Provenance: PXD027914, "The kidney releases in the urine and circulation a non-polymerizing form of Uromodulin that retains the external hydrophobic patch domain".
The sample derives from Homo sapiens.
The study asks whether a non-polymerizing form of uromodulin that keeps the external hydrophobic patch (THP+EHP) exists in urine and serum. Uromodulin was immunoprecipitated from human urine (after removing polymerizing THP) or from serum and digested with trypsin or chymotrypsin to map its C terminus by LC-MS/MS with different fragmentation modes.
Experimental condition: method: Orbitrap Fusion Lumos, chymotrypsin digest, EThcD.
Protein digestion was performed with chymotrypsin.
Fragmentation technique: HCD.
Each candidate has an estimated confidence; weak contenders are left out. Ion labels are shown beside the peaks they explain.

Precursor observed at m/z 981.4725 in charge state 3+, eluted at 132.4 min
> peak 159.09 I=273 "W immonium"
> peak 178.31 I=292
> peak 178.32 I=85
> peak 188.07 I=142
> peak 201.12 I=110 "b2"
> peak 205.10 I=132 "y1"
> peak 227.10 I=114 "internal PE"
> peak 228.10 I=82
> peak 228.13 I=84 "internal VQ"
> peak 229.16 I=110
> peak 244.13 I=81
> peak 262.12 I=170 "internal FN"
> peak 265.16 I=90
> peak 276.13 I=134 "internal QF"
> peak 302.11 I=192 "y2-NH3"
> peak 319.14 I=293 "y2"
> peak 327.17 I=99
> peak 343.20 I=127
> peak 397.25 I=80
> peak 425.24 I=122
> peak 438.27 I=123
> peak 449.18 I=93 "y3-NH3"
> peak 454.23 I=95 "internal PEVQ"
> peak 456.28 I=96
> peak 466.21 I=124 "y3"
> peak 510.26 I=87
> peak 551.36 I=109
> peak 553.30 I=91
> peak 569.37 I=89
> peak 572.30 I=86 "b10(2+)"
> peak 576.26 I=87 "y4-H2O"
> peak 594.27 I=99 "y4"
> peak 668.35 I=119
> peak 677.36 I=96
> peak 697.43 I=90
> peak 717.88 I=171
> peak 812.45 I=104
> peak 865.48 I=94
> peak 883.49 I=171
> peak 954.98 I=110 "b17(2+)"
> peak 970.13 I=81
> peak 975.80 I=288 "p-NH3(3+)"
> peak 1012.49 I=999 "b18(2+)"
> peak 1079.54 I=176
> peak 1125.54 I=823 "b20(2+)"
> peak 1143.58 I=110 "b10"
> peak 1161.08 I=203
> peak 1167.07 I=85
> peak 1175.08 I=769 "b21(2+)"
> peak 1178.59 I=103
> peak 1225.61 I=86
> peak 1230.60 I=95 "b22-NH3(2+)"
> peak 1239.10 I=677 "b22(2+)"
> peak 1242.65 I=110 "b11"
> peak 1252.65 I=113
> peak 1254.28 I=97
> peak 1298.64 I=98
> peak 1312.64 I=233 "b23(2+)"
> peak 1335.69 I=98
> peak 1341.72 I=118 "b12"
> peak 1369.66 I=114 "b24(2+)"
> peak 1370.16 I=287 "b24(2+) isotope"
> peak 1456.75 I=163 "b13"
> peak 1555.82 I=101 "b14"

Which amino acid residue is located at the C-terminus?
Tryptophan, symbol W.

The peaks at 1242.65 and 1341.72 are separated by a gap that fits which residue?
Gap of 99.07 observed, consistent with residue mass 99.07 for valine (V).

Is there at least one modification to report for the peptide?
Yes. Present: carbamidomethylation on C9.

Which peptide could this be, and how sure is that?
ISRTPEVTC(cam)VVVDVSHEDPEVQFNW
Probability correct: 99%

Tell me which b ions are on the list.
b2, b10, b11, b12, b13, b14, b17, b18, b20, b21, b22, b23 and b24.